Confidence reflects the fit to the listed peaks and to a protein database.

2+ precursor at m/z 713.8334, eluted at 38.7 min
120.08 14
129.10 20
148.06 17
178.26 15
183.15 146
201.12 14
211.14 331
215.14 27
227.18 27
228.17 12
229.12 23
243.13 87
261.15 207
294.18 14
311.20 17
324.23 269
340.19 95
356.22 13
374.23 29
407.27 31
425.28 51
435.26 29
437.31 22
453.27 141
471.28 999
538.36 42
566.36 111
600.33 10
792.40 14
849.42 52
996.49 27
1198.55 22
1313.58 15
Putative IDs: {"IDSDFGGFRVNAE": "90%"}
Mods: none
Molecular formula: C62H91N17O22
Calculated mass: 1425.6525 Da
Precursor error: -0.1 ppm
Explained intensity: 7%
From protein: Apoptosis-inducing factor 1, mitochondrial (AIFM1, O95831)
Residues: 414-426
Order not shown by the fragments: S3-D4, G7-A12
Peaks accounted for: y8 = 849.42; y9 = 996.49; b2 = 229.12; y11 = 1198.55; y1 = 148.06; y12 = 1313.58; a2 = 201.12; y7 = 792.40; imm F = 120.08

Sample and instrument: The material is from Homo sapiens. Conditions of this sample: material: cell lysate affinity pull-down; extract: anti-HA pull-down. Protein cleavage by Glu-C. Spectra were acquired by HCD fragmentation; the instrument was Orbitrap Fusion Lumos.